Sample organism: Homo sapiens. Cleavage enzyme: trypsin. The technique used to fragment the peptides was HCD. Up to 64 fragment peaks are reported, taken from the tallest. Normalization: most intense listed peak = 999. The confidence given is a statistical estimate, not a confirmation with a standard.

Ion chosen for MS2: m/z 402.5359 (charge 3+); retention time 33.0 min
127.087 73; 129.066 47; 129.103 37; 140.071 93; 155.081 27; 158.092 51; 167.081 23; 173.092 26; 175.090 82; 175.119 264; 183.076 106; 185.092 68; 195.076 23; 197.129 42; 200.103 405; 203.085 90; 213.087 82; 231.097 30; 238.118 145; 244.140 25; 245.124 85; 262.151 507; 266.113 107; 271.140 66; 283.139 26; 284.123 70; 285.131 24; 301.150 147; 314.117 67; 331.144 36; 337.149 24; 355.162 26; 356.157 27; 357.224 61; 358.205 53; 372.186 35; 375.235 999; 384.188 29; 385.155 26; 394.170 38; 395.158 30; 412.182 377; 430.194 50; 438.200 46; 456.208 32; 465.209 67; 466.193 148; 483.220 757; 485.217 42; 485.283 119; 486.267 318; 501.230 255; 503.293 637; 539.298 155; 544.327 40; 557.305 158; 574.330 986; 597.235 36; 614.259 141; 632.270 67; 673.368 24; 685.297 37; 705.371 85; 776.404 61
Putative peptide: ETAQAMAQLSR 0.99
Chemical formula: C48H84N16O18S
Calculated mass: 1204.5870 Da
Precursor error: -1.0 ppm
Explained intensity: 81%
Observed mass: 1204.586 Da
Fragment matches:
175.12 → y1
262.15 → y2
375.24 → y3
503.29 → y4
574.33 → y5
705.37 → y6
776.40 → y7
231.10 → b2
430.19 → b4
501.23 → b5
632.27 → b6
158.09 → y1-17
244.14 → y2-18
245.12 → y2-17
357.22 → y3-18
358.21 → y3-17
485.28 → y4-18
486.27 → y4-17
557.31 → y5-17
213.09 → b2-18
284.12 → b3-18
412.18 → b4-18
483.22 → b5-18
614.26 → b6-18
685.30 → b7-18
155.08 → internal-TA-18
173.09 → internal-TA
175.09 → internal-AM-28
200.10 → internal-AQ
203.09 → internal-AM
271.14 → internal-AQA
283.14 → internal-TAQ-18
301.15 → internal-TAQ
331.14 → internal-QAM
372.19 → internal-TAQA